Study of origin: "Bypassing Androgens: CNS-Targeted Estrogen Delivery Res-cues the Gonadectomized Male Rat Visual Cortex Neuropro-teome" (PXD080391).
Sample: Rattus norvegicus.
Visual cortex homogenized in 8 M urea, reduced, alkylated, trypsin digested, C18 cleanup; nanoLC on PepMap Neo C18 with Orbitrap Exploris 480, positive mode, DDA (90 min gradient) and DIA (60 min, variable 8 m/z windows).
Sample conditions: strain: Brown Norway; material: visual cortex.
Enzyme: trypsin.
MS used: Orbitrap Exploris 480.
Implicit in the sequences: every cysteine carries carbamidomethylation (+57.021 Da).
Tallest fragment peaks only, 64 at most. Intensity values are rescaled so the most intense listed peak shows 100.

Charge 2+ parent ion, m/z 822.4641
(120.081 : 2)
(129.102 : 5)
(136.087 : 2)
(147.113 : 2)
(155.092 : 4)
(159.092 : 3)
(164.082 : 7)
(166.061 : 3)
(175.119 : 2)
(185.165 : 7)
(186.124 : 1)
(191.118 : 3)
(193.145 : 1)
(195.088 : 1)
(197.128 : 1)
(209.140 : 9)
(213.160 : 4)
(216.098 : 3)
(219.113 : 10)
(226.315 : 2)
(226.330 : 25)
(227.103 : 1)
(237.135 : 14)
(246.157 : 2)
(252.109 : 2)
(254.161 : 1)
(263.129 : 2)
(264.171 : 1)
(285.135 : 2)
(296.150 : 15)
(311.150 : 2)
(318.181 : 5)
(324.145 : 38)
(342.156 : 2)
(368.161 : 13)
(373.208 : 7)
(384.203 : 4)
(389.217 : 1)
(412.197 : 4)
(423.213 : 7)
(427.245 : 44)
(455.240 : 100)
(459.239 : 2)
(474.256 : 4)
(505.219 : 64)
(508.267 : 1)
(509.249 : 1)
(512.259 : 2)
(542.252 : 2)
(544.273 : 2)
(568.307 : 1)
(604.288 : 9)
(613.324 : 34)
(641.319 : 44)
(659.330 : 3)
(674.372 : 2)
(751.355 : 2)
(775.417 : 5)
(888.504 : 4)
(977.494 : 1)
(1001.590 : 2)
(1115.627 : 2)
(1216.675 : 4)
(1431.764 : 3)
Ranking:
1) VISQTNLITTVTPEK, 90%
Elemental formula: C72H126N18O25
Calculated monoisotopic mass: 1642.9142 Da
Mass error: -0.3 ppm
Share of listed intensity explained: 9%
Backbone bonds with an ion: 10 of 14
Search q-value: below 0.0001
Observed mass: 1642.914 Da
Assignments: 129.102 (y1-H2O), 147.113 (y1), 185.165 (a2), 213.160 (b2), 373.208 (y3), 474.256 (y4), 674.372 (y6), 775.417 (y7), 888.504 (y8), 1001.590 (y9), 1115.627 (y10), 1216.675 (y11), 1431.764 (y13)